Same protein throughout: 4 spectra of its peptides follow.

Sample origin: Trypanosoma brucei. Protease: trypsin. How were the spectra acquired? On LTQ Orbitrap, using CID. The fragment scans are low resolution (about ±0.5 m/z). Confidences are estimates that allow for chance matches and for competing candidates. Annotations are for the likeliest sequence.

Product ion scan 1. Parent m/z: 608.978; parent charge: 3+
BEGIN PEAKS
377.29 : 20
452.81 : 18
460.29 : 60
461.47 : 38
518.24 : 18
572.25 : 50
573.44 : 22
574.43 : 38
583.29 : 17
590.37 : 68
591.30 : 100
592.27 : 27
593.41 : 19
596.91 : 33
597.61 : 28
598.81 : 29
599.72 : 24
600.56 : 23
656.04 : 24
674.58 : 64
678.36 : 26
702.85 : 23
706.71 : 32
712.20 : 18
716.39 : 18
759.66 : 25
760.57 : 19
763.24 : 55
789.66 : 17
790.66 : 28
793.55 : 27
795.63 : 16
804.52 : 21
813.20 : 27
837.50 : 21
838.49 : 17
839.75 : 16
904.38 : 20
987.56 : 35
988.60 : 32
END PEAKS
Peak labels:
y5: 460.29
y6: 591.30
y10++: 518.24
y12++: 656.04
y13++: 706.71
y14++: 763.24
b13++: 712.20
b15++: 804.52
b12-H2O++: 674.58
b13-H2O++: 702.85
b15-H2O++: 795.63
y11++ or b10++: 574.43
y7 or b6: 678.36
y6 isotope: 592.27
ID: NSVLTYLLQDSMGGQAK - very strong

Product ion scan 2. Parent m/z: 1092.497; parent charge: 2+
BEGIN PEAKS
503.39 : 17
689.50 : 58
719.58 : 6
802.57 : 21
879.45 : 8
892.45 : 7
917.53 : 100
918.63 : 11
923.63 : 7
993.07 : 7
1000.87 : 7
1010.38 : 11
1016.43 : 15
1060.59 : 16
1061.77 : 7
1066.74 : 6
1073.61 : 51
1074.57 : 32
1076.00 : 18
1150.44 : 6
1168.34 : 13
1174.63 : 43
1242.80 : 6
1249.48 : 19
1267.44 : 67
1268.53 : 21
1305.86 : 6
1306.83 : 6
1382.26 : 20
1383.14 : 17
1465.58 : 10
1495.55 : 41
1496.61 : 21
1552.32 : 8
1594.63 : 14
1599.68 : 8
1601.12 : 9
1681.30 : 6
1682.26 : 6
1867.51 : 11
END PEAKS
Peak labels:
y5: 503.39
y7: 689.50
y8: 802.57
y9: 917.53
y10: 1016.43
y11: 1073.61
y12: 1174.63
y14: 1465.58
y15: 1594.63
y18++: 1000.87
b6: 719.58
b8: 1010.38
b10: 1168.34
b11: 1267.44
b12: 1382.26
b13: 1495.55
b17: 1867.51
b10-H2O: 1150.44
b11-H2O: 1249.48
y9 isotope: 918.63
y11 isotope: 1074.57
b11 isotope: 1268.53
b12 isotope: 1383.14
b13 isotope: 1496.61
ID: ALELYEC[+57.0215]MTGVDLGEGEAAR - very strong

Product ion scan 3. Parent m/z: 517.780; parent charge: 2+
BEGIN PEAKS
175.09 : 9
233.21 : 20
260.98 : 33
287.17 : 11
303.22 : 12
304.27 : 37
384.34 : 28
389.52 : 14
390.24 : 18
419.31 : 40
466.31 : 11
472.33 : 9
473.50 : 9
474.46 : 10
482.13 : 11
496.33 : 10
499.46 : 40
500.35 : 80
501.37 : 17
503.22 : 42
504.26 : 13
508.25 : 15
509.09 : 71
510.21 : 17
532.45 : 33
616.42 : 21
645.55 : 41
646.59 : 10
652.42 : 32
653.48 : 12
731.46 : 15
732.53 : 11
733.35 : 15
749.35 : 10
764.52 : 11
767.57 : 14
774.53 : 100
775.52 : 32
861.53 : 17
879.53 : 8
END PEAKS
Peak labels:
y1: 175.09
y2: 304.27
y3: 419.31
y4: 532.45
y5: 645.55
y6: 774.53
b3: 390.24
b5: 616.42
b6: 731.46
y2-NH3: 287.17
a2: 233.21
parent-H2O++: 509.09
y5 isotope: 646.59
y6 isotope: 775.52
ID: LFEIIDER - very strong

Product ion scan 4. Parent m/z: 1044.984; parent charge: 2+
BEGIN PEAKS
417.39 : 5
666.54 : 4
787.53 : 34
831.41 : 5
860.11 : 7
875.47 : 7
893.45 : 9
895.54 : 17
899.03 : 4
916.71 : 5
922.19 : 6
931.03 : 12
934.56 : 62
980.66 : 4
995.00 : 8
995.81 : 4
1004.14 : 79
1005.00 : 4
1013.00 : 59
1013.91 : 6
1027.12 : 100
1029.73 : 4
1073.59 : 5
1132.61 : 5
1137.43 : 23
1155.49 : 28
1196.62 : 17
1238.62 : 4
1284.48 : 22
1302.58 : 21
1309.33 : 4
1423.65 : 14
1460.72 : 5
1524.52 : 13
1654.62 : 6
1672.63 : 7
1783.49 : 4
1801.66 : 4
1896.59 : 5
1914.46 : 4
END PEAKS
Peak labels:
y3: 417.39
y7: 787.53
y8: 934.56
y10: 1196.62
y12: 1423.65
y13: 1524.52
y14++: 831.41
y15++: 860.11
y16++: 895.54
y17++: 931.03
y18++: 980.66
b7: 666.54
b9: 893.45
b11: 1155.49
b12: 1302.58
b16: 1672.63
b17: 1801.66
b9-H2O: 875.47
b11-H2O: 1137.43
b12-H2O: 1284.48
b16-H2O: 1654.62
ID: EVAAGHTNIM[+15.9949]DFPSADEIR - very strong

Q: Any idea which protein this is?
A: Kinesin-like protein (Tb10.61.1750, Q388B7).

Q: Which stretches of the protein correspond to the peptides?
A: ALELYECMTGVDLGEGEAAR (246-265), EVAAGHTNIMDFPSADEIR (503-521), LFEIIDER (597-604), NSVLTYLLQDSMGGQAK (765-781).

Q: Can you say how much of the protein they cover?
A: Residues covered: 64; residues in the protein: 820; coverage: 8%.